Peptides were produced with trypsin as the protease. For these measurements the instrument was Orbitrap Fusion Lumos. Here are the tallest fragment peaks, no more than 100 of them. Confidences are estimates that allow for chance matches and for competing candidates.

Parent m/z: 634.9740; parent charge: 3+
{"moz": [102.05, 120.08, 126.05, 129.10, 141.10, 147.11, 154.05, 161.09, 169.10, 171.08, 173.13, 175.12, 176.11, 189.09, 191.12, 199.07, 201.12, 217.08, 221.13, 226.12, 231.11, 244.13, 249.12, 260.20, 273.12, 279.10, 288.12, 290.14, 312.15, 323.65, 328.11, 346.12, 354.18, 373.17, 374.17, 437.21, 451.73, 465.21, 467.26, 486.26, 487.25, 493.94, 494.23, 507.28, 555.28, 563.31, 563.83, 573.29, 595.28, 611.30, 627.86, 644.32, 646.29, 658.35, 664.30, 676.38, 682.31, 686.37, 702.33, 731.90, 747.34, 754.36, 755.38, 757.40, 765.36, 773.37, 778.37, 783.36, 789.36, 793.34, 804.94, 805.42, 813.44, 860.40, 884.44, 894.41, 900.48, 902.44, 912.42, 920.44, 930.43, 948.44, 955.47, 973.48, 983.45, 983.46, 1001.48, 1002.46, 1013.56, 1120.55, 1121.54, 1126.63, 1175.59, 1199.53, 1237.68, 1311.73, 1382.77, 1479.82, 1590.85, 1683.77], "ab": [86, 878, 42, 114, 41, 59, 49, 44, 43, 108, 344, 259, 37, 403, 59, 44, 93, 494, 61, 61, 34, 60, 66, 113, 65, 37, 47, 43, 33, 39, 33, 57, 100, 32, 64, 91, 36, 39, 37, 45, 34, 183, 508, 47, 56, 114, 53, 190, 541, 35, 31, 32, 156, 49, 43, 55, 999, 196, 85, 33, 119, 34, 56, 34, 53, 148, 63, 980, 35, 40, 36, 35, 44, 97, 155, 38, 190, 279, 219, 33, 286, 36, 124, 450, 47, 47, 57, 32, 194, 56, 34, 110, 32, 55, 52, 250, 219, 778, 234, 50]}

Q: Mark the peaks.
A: 175.12 y1 +R | 290.14 y2 +D | 437.21 y3 +F | 494.23 y4 +G | 595.28 y5 +T | 682.31 y6 +S | 783.36 y7 +T | 930.43 y8 +F | 1001.48 y9 +A | 201.12 b2 +SL | 573.29 b5 +DKE | 686.37 b6 +I | 902.44 b8 +SE | 451.73 b8^2+ | 973.48 b9 +A | 487.25 b9^2+ | 1120.55 b10 +F | 611.30 b11^2+ +T | 273.12 y2-17 | 664.30 y6-18 | 765.36 y7-18 | 912.42 y8-18 | 983.46 y9-18 | 1199.53 y11-18 | 555.28 b5-18 | 755.38 b7-18 | 884.44 b8-18 | 955.47 b9-18 | 173.13 a2 | 161.09 int TS-28 | 171.08 int TS-18 | 189.09 int TS | 199.07 int SE-18 | 217.08 int SE | 221.13 int FT-28 | 231.11 int FT-18 | 244.13 int DK | 249.12 int FT | 288.12 int SEA | 373.17 int DKE | 486.26 int LDKE | 102.05 imm(E) | 120.08 imm(F)

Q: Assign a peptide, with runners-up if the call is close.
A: SLDKEISEAFTSTGFDR (confidence 0.99)

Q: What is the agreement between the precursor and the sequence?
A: That is an error of -0.3 ppm, since the calculated m/z is 634.9742.

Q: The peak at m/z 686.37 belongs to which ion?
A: m/z 686.37 is b6: the first 6 residues (SLDKEI), charge 1+.

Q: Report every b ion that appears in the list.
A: b2, b5, b6, b8, b9, b10 and b11.

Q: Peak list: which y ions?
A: y1, y2, y3, y4, y5, y6, y7, y8 and y9.